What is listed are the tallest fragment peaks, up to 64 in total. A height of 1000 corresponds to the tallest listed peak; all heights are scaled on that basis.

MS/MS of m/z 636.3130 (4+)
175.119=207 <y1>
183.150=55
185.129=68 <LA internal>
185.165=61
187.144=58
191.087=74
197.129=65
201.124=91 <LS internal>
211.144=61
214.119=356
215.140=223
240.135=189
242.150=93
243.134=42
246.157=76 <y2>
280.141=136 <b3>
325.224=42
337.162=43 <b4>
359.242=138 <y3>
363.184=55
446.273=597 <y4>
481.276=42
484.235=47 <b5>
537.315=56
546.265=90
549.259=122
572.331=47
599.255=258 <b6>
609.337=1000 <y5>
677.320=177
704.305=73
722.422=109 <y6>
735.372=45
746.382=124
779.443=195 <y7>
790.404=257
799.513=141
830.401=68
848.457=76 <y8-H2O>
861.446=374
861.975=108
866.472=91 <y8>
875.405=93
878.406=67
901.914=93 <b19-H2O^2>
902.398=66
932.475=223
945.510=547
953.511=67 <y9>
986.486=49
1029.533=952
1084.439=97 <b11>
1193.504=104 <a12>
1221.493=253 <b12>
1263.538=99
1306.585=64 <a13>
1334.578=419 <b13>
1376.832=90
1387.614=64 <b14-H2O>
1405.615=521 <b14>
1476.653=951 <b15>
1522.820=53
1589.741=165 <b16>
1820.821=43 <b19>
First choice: AAHGFDPDSADHLAALSSGLYSLAR, 0.99
Monoisotopic mass: 2541.2248 Da
Share of listed intensity explained: 53%
Backbone bonds with an ion: 18 of 24
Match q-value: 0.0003
Source protein: Roadblock/LC7 domain protein (SRIMR7_05655, A0ABY3YV11)
Organism: Streptomyces rimosus
Stretches of unproven order: A1-H3, P7-D11

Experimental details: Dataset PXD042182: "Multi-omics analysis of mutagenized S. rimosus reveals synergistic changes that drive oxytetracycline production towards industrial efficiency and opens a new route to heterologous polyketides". Taxon: Streptomyces rimosus subsp. rimosus. The sample: material: cells. Cleaved with trypsin. The data come from Q Exactive HF. Processing: isotope clusters collapsed and converted to charge 1; other peaks left as measured.